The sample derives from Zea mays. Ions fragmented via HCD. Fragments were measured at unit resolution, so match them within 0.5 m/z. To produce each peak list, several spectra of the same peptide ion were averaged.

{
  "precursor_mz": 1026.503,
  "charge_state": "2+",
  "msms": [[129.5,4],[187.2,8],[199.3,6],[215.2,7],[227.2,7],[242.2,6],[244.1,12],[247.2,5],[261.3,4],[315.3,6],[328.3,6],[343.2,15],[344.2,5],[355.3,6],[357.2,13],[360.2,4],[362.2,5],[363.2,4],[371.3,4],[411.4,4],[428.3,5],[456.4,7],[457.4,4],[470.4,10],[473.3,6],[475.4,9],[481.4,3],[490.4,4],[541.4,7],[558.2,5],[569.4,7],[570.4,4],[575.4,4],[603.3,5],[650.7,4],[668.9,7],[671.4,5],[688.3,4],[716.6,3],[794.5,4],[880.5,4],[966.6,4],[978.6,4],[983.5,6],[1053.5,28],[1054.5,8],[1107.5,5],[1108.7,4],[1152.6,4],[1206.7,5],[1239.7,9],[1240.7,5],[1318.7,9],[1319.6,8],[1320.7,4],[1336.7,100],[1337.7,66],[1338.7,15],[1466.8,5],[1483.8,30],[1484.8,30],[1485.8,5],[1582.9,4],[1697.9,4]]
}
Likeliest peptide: ILQDVFPSVSSSSNNNSTR (confident)
Mods: none; Molecular formula: C85H138N26O33
Fragment assignments:
199.3: a2
227.2: b2
355.3: b3
470.4: b4
541.4: a5
569.4: b5
668.9: y13^2+
716.6: b6
966.6: y9
1053.5: y10
1054.5: y10 isotope
1152.6: y11
1239.7: y12
1240.7: y12 isotope
1318.7: y13-18
1336.7: y13
1337.7: y13 isotope
1466.8: y14-17
1483.8: y14
1484.8: y14 isotope
1582.9: y15
1697.9: y16